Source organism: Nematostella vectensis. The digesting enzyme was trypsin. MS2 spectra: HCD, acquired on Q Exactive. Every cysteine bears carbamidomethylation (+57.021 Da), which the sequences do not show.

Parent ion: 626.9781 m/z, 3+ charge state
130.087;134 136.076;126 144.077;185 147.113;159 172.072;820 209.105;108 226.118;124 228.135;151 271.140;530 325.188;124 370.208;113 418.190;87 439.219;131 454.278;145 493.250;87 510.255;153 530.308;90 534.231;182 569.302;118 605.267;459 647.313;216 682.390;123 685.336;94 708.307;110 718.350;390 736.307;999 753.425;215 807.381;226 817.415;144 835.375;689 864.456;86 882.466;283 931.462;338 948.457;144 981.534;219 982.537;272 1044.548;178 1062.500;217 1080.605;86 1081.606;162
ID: RFDDAMVLNVAHAYEK - 99%
Modifications: none
Monoisotopic mass: 1877.9094 Da
Mass error: +1.6 ppm
Intensity explained: 60%
Bonds covered: 11 of 15
Observed mass: 1877.912 Da
Order taken from the database: R1-D4, Y14-E15
Assigned peaks: 736.307 is b(6)+; 835.375 is b(7)+; 605.267 is b(5)+; 718.350 is y(6)+; 931.462 is y(8)+; 807.381 is a(7)+; 1062.500 is b(9)+; 647.313 is y(5)+; 144.077 is b(2)-NH3++; 534.231 is b(4)+; 1044.548 is y(9)+; 147.113 is y(1)+; 510.255 is y(4)+; 228.135 is int. LN; 948.457 is b(8)+; 817.415 is y(7)+; 130.087 is y(1)-NH3+; 439.219 is y(3)+; 136.076 is immonium Y; 708.307 is a(6)+; 685.336 is b(12)++; 418.190 is b(7)++